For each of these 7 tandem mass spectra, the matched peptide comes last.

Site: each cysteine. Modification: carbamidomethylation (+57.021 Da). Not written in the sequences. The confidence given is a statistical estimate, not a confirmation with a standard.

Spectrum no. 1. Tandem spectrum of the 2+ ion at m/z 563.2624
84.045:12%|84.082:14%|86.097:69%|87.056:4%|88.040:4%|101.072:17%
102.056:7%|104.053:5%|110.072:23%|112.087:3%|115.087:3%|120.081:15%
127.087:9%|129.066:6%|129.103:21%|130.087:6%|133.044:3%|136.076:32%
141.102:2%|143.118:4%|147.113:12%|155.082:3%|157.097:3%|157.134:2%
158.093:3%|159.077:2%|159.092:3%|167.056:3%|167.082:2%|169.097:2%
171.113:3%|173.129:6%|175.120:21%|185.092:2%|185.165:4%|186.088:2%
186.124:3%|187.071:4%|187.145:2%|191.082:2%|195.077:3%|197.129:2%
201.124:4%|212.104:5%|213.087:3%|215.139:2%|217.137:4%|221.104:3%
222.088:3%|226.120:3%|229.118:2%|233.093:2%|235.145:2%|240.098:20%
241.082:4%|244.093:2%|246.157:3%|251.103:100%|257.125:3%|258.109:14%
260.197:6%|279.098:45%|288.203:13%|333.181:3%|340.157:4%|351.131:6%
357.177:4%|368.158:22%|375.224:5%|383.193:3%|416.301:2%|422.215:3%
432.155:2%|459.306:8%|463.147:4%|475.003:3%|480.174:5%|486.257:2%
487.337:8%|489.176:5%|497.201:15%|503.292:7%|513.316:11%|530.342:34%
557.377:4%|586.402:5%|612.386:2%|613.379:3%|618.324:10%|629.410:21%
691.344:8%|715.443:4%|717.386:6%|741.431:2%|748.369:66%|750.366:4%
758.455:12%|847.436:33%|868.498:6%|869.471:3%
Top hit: DYVGGMQDLK
ID confidence: high, 90%
What each peak is: 147.113 is y1, 260.197 is y2, 375.224 is y3, 691.344 is y6, 748.369 is y7, 847.436 is y8, 279.098 is b2, 129.103 is y1-18, 130.087 is y1-17, 486.257 is y4-17, 88.040 is a1, 251.103 is a2, 157.097 is internal-VG, 201.124 is internal-DL-28, 229.118 is internal-DL, 244.093 is internal-QD, 357.177 is internal-QDL, 432.155 is internal-GMQD, 84.045 is Q-17 immonium, 84.082 is K-17 immonium, 86.097 is L/I immonium, 101.072 is Q immonium, 104.053 is M immonium, 136.076 is Y immonium

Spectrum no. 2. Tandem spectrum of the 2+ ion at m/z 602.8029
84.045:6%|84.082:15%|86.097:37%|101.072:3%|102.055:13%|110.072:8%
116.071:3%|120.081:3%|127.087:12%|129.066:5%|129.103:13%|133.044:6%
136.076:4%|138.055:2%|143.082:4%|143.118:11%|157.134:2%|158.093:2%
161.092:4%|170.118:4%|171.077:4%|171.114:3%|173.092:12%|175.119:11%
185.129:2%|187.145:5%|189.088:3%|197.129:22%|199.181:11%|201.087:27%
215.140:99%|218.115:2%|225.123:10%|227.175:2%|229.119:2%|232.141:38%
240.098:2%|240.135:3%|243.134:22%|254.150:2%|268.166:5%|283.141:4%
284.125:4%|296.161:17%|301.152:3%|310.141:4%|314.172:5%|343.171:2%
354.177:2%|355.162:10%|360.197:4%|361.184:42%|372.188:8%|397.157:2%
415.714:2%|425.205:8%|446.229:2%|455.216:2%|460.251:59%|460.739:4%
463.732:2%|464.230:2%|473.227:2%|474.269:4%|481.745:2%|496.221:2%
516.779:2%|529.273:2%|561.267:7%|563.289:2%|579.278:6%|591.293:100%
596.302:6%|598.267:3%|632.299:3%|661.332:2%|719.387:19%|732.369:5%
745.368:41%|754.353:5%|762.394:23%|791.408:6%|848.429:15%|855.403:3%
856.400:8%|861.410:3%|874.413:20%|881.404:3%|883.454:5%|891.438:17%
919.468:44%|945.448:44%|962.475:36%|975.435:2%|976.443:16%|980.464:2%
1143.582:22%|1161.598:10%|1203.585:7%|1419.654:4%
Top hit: EIAEK[Carbamyl]MVEGR
ID confidence: high, 90%
What each peak is: 175.119 is y1, 232.141 is y2, 361.184 is y3, 460.251 is y4, 591.293 is y5, 762.394 is y6, 891.438 is y7, 962.475 is y8, 481.745 is y8(2+), 243.134 is b2, 314.172 is b3, 158.093 is y1-17, 343.171 is y3-18, 874.413 is y7-17, 945.448 is y8-17, 473.227 is y8-17(2+), 529.273 is y9-18(2+), 225.123 is b2-18, 296.161 is b3-18, 425.205 is b4-18, 596.302 is b5-18, 102.055 is a1, 215.140 is a2, 157.134 is internal-IA-28, 173.092 is internal-AE-28, 185.129 is internal-IA, 201.087 is internal-AE, 229.119 is internal-VE, 283.141 is internal-EK[Carbamyl]-18, 301.152 is internal-EK[Carbamyl], 354.177 is internal-AEK[Carbamyl]-18, 372.188 is internal-AEK[Carbamyl], 84.045 is E-18 immonium, 86.097 is L/I immonium

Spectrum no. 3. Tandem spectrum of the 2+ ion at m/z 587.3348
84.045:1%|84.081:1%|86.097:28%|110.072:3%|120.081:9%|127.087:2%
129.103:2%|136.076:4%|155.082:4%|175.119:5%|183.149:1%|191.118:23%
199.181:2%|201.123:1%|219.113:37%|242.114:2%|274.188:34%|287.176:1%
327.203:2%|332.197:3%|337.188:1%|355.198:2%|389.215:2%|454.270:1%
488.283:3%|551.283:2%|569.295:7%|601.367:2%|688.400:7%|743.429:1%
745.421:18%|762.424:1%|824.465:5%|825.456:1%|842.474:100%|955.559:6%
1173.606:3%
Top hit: AFLPGSLVDVR
ID confidence: very high, 99%
What each peak is: 175.119 is y1, 274.188 is y2, 389.215 is y3, 488.283 is y4, 601.367 is y5, 688.400 is y6, 745.421 is y7, 842.474 is y8, 955.559 is y9, 219.113 is b2, 332.197 is b3, 824.465 is y8-18, 191.118 is a2, 127.087 is internal-PG-28, 155.082 is internal-PG, 201.123 is internal-SL, 242.114 is internal-PGS, 355.198 is internal-LPGS, 454.270 is internal-PGSLV, 569.295 is internal-PGSLVD, 86.097 is L/I immonium, 120.081 is F immonium

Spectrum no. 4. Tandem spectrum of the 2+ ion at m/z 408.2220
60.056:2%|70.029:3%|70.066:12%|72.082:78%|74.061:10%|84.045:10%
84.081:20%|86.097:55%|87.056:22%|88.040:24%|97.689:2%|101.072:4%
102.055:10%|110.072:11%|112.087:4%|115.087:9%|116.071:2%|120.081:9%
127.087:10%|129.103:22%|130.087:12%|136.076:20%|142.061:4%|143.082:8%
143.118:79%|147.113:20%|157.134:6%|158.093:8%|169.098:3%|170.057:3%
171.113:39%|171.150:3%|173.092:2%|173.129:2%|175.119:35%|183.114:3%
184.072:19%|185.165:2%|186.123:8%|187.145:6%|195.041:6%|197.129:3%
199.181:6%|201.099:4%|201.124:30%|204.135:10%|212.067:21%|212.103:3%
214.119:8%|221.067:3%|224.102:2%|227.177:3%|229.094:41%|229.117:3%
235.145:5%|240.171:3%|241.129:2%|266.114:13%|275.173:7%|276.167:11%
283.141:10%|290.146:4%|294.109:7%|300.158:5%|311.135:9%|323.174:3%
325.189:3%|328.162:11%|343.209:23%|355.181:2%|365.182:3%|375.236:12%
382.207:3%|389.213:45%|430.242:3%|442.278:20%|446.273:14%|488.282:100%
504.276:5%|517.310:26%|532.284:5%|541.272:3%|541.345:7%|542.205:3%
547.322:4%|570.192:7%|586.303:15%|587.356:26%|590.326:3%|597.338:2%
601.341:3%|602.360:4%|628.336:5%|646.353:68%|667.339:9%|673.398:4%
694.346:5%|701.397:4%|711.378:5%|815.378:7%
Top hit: NNVVVS[Formyl]R
ID confidence: high, 90%
What each peak is: 175.119 is y1, 290.146 is y2, 389.213 is y3, 488.282 is y4, 587.356 is y5, 701.397 is y6, 229.094 is b2, 328.162 is b3, 158.093 is y1-17, 212.067 is b2-17, 311.135 is b3-17, 87.056 is a1, 201.099 is a2, 72.082 is V immonium, 112.087 is R-17 immonium

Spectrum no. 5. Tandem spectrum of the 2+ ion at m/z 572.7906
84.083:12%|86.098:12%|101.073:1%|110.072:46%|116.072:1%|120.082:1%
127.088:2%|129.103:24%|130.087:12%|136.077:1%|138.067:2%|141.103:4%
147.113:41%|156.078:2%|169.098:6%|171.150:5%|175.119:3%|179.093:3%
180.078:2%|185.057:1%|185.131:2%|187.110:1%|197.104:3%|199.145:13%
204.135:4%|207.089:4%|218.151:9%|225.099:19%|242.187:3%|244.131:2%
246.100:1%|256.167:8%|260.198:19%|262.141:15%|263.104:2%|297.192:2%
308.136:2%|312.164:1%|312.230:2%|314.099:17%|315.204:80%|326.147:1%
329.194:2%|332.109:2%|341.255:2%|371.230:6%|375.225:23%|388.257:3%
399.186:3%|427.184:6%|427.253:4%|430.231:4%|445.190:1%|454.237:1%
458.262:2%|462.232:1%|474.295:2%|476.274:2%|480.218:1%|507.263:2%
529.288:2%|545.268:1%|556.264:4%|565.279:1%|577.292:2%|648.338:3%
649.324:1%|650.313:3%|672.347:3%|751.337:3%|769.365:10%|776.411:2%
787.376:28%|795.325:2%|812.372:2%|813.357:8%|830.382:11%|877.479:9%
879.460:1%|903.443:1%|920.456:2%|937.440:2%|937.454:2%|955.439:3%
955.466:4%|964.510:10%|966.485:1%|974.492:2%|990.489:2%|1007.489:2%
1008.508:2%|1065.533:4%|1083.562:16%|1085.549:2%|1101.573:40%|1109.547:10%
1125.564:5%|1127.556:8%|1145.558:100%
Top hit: HSTK[Carbamyl]AFDPAK
ID confidence: high, 90%
What each peak is: 147.113 is y1, 218.151 is y2, 315.204 is y3, 430.231 is y4, 648.338 is y6, 225.099 is b2, 326.147 is b3, 830.382 is b7, 129.103 is y1-18, 130.087 is y1-17, 297.192 is y3-18, 990.489 is y9-17, 207.089 is b2-18, 308.136 is b3-18, 480.218 is b4-17, 812.372 is b7-18, 813.357 is b7-17, 197.104 is a2, 110.072 is H immonium, 120.082 is F immonium

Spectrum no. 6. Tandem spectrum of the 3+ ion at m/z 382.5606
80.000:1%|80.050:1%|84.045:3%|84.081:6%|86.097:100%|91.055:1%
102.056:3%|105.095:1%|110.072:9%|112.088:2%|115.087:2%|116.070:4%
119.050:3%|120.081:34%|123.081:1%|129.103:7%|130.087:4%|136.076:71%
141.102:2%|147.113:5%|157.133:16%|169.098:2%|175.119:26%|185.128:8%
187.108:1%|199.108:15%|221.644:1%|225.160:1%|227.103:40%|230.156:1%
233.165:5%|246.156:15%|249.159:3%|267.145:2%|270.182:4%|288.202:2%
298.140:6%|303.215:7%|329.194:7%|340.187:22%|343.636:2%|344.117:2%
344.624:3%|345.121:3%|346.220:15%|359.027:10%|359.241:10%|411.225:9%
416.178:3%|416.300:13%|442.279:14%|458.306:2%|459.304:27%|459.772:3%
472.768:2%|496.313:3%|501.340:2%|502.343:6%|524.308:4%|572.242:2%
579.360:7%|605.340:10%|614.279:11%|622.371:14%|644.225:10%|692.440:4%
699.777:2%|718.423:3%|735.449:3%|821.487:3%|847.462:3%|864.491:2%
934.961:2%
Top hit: IAPELYLK[Carbamyl]R
ID confidence: high, 90%
What each peak is: 175.119 is y1, 346.220 is y2, 459.304 is y3, 230.156 is y3(2+), 622.371 is y4, 735.449 is y5, 864.491 is y6, 185.128 is b2, 411.225 is b4, 524.308 is b5, 329.194 is y2-17, 442.279 is y3-17, 221.644 is y3-17(2+), 605.340 is y4-17, 718.423 is y5-17, 847.462 is y6-17, 472.768 is y7-17(2+), 157.133 is a2, 496.313 is a5, 141.102 is internal-AP-28, 169.098 is internal-AP, 199.108 is internal-PE-28, 227.103 is internal-PE, 298.140 is internal-APE, 340.187 is internal-PEL, 84.045 is E-18 immonium, 86.097 is L/I immonium, 102.056 is E immonium, 112.088 is R-17 immonium, 136.076 is Y immonium

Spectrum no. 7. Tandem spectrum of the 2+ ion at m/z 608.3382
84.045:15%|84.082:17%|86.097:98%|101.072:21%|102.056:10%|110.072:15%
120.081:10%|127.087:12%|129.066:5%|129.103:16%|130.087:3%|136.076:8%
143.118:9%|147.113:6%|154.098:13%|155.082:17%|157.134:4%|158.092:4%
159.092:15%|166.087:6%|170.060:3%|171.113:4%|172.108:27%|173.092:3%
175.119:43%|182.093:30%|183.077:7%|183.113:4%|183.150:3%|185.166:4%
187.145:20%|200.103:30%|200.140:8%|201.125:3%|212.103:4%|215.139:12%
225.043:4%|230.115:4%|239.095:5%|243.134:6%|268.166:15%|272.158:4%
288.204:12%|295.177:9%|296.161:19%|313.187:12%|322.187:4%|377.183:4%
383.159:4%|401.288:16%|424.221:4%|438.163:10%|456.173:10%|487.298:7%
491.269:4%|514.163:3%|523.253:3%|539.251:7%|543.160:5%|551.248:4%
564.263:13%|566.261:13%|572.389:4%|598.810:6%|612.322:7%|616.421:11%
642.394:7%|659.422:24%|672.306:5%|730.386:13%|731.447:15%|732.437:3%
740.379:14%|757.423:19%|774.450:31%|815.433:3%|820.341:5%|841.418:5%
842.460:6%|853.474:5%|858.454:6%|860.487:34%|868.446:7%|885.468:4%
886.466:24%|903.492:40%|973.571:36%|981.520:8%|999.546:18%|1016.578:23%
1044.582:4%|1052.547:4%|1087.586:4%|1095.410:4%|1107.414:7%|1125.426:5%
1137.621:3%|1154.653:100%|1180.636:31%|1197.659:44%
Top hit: QAIEDSK[Carbamyl]LIR
ID confidence: high, 90%
What each peak is: 175.119 is y1, 288.204 is y2, 401.288 is y3, 572.389 is y4, 659.422 is y5, 774.450 is y6, 903.492 is y7, 1016.578 is y8, 200.103 is b2, 313.187 is b3, 158.092 is y1-17, 642.394 is y5-17, 757.423 is y6-17, 886.466 is y7-17, 999.546 is y8-17, 182.093 is b2-18, 183.077 is b2-17, 295.177 is b3-18, 296.161 is b3-17, 424.221 is b4-18, 539.251 is b5-18, 101.072 is a1, 172.108 is a2, 215.139 is internal-IE-28, 243.134 is internal-IE, 84.045 is E-18 immonium, 86.097 is L/I immonium, 102.056 is E immonium

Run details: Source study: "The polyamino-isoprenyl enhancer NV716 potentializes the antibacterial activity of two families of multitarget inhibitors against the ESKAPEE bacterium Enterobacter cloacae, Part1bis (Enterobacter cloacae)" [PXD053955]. The biological source of the sample is Enterobacter cloacae. Digested with trypsin. What were the spectra measured on? Q Exactive Plus. Processing: isotope clusters collapsed and converted to charge 1; other peaks left as measured.